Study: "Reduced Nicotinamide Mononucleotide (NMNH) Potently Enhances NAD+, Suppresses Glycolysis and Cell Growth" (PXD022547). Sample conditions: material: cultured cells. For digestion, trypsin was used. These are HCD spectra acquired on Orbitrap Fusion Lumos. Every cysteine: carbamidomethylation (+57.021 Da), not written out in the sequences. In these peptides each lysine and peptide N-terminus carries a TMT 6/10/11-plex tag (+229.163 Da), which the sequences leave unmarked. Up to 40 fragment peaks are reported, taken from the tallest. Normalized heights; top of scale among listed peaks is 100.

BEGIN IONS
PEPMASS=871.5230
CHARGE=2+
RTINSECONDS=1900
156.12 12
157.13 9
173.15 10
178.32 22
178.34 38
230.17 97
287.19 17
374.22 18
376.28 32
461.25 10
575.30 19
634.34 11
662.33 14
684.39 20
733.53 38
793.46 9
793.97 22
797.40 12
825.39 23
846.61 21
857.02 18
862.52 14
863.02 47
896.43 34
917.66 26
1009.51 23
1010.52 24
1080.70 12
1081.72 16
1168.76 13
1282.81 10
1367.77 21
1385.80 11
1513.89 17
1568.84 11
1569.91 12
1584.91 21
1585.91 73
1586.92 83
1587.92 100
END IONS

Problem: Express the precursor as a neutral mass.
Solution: The calculation (m/z − 1.00728) × 2 returns 1741.031 Da.

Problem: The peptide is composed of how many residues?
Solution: It contains 10 residues.

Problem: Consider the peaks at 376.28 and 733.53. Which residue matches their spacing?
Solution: Difference 357.25, in line with lysine (K) with a TMT 6/10/11-plex tag (residue mass 357.26).

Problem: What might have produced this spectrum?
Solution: GSSNSYAIKK, probability 0.99

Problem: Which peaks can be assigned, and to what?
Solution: 230.17 is tag ion, 863.02 is precursor-NH3++, 733.53 is y2, 896.43 is b7, 376.28 is y1, 917.66 is y4, 1010.52 is b8 13C, 1009.51 is b8, 825.39 is b6, 846.61 is y3, 575.30 is b4, 374.22 is b2, 287.19 is b1, 862.52 is precursor-H2O++, 662.33 is b5, 797.40 is a6, 634.34 is a5